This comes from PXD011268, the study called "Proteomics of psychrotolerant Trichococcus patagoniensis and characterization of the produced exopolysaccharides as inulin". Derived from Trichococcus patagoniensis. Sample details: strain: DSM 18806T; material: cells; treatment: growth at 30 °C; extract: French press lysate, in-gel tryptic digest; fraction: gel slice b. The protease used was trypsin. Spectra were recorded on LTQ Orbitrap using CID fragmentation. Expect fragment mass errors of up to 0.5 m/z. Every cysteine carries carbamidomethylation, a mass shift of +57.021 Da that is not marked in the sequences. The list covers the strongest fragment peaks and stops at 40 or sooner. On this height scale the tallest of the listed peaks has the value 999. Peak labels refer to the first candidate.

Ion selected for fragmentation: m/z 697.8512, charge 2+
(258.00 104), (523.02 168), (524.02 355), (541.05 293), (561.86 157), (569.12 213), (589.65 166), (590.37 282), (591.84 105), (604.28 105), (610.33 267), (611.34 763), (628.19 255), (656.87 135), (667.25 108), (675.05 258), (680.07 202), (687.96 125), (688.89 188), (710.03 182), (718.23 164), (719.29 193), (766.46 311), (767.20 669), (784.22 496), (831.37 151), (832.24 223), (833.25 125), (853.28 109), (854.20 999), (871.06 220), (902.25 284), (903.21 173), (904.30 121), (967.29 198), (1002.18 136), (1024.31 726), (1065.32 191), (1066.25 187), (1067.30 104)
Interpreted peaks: 524.02 (y4); 710.03 (y6 +VS); 767.20 (y7 +G); 854.20 (y8 +S); 967.29 (y9 +L); 1024.31 (y10 +G); 569.12 (y11^2 +L); 258.00 (b3 +SGL); 541.05 (b6 +LGL); 628.19 (b7 +S); 784.22 (b9 +GV); 667.25 (b8-H2O); 853.28 (b10-H2O); 688.89 (p-H2O^2)
Possible peptides:
1. SGLLGLSGVSSDM(+15.99)R: 0.99
Formula: C56H99N17O22S | Theoretical neutral mass: 1393.6871 Da | Intensity explained: 48% | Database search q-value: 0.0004 | Organism: Trichococcus patagoniensis | Order taken from the database: S1-L3, S11-R14